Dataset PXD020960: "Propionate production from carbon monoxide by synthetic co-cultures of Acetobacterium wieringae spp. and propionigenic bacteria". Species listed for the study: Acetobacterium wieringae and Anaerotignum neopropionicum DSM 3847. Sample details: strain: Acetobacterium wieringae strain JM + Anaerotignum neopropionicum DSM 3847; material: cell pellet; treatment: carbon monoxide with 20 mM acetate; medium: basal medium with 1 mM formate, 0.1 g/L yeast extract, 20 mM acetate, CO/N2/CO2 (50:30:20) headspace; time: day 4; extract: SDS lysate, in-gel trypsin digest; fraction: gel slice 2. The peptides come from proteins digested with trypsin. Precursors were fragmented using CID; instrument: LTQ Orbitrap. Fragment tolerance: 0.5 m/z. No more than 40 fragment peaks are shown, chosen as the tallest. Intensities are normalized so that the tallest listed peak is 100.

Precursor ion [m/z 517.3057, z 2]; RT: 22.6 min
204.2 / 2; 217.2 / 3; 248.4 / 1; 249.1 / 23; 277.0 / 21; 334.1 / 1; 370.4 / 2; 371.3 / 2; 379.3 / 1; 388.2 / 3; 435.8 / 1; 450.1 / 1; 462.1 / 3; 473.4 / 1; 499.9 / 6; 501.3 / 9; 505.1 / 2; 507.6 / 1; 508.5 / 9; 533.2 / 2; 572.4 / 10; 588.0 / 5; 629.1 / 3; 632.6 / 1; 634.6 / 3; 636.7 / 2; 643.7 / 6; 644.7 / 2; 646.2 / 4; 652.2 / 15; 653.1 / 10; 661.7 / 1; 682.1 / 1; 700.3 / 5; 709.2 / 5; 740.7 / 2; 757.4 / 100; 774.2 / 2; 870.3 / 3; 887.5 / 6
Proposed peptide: YIGQAIQIK
Certainty: 0.99
Mods: none | Formula: C48H80N12O13 | Calculated mass: 1032.5968 Da | Precursor mass error: +0.1 ppm | Intensity explained: 71% | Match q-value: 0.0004 | Source protein: Protein translocase subunit SecD (secD, A0ABY6HA86) | Position in protein: 183-191 | Species: Acetobacterium wieringae | Order taken from the database: Y1-I2
What each peak is: 249.1: a2, 277.0: b2, 388.2: y3, 462.1: b4, 501.3: y4, 505.1: a5, 508.5: p-H2O^2, 533.2: b5, 572.4: y5, 629.1: b6-NH3, 646.2: b6, 700.3: y6, 757.4: y7, 774.2: b7, 887.5: b8